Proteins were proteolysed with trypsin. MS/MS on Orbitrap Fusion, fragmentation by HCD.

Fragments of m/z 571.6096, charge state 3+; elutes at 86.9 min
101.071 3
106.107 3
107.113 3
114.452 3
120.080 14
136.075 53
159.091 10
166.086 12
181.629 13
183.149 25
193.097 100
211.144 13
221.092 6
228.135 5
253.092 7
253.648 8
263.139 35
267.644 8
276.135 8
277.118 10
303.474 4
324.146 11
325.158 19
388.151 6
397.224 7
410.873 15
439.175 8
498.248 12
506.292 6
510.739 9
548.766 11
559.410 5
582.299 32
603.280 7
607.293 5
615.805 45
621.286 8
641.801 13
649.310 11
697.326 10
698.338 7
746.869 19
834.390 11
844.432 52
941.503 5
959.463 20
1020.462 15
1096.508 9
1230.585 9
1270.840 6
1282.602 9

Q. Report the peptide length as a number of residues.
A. The peptide has 14 residues.

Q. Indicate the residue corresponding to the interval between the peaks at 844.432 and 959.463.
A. Observed difference: 115.031. Matching residue: aspartate (D). Residue mass: 115.027.

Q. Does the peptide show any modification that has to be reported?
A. No reportable modification.

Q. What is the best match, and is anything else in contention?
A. GYPIWHDPNRVDPF
How sure: very strong

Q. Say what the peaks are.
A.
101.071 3 n/a
106.107 3 n/a
107.113 3 n/a
114.452 3 n/a
120.080 14 immonium F
136.075 53 immonium Y
159.091 10 immonium W
166.086 12 y1
181.629 13 n/a
183.149 25 internal-PI-CO
193.097 100 a2
211.144 13 internal-PI
221.092 6 b2
228.135 5 n/a
253.092 7 internal-HD
253.648 8 n/a
263.139 35 y2
267.644 8 n/a
276.135 8 n/a
277.118 10 n/a
303.474 4 n/a
324.146 11 internal-WH
325.158 19 n/a
388.151 6 n/a
397.224 7 internal-PIW
410.873 15 n/a
439.175 8 internal-WHD
498.248 12 y12(3+)
506.292 6 n/a
510.739 9 n/a
548.766 11 y9(2+)
559.410 5 n/a
582.299 32 internal-PNRVD
603.280 7 n/a
607.293 5 n/a
615.805 45 n/a
621.286 8 n/a
641.801 13 y10(2+)
649.310 11 internal-PIWHD
697.326 10 n/a
698.338 7 y11(2+)
746.869 19 y12(2+)
834.390 11 n/a
844.432 52 y7
941.503 5 n/a
959.463 20 y8
1020.462 15 n/a
1096.508 9 y9
1230.585 9 n/a
1270.840 6 n/a
1282.602 9 y10